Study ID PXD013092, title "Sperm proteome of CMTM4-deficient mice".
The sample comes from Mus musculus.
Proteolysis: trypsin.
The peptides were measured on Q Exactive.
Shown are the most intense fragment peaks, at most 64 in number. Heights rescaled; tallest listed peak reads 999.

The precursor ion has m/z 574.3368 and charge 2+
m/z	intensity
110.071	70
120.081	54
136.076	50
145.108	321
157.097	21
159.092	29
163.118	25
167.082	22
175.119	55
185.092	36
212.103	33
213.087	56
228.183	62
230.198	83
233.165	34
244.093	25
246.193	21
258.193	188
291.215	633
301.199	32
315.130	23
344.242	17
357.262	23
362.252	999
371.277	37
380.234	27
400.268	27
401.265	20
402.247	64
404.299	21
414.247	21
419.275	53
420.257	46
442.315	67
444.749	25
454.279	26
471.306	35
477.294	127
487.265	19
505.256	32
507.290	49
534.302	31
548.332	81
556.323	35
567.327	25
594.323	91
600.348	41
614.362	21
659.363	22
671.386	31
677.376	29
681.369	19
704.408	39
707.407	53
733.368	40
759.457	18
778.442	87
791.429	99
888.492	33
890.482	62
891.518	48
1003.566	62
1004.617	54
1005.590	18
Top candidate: (itraq4)-LVNEAWK(itraq4) (confident, 99%)
Mods: an iTRAQ 4-plex tag on the N-terminus and an iTRAQ 4-plex tag on K7
Molecular formula: C48[13C]6H86N12[15N]2O13
Precursor mass error: -4.4 ppm
Intensity explained: 38%
Taxon: Mus musculus
Order not shown by the fragments: none
Matched peaks:
- y1 +K(itraq4), 291.215
- y2 +W, 477.294
- y3 +A, 548.332
- y4 +E, 677.376
- y6 +VN, 890.482
- b1 +(itraq4)-L, 258.193
- b2 +V, 357.262
- b3 +N, 471.306
- b4 +E, 600.348
- b5 +A, 671.386
- y4-H2O, 659.363
- b3-NH3, 454.279
- a1, 230.198
- internal NEA, 315.130
- Imm-W, 159.092
- tag ion, 145.108